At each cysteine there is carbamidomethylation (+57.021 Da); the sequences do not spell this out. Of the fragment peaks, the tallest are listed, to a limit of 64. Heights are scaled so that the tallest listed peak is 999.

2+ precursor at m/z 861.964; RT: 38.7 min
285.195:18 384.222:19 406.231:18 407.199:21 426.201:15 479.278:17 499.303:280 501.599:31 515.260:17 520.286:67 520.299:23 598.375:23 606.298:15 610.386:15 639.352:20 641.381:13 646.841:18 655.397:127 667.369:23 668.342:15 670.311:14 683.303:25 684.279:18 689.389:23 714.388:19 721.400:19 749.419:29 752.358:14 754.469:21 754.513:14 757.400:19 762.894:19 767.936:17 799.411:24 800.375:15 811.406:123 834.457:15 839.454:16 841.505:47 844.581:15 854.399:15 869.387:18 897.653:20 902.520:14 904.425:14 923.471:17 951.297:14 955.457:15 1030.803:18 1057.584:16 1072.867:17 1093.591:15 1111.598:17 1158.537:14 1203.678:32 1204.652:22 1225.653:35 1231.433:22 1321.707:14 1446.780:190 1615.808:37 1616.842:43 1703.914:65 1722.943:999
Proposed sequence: IYKDFSQSVGVPNIR (prob. 0.99)
Chemical formula: C78H123N21O23 | Calculated mass: 1721.9101 Da | Intensity explained: 61% | Backbone bonds with an ion: 8 of 14 | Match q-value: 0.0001 | Precursor neutral mass: 1721.913 Da
Fragment assignments: y4 at 499.303 | y5 at 598.375 | y6 at 655.397 | y7 at 754.469 | y8 at 841.505 | y11 at 1203.678 | y13 at 1446.780 | b4 at 520.286 | b12 at 1321.707 | prec at 1722.943 | int(YKD) at 407.199

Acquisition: The sample derives from Arabidopsis thaliana. Sample conditions: material: seedlings; time: 10 days; extract: anti-GFP immunoprecipitation. The protease here was trypsin. The mass spectrometer used was timsTOF Pro, with CID as the fragmentation method.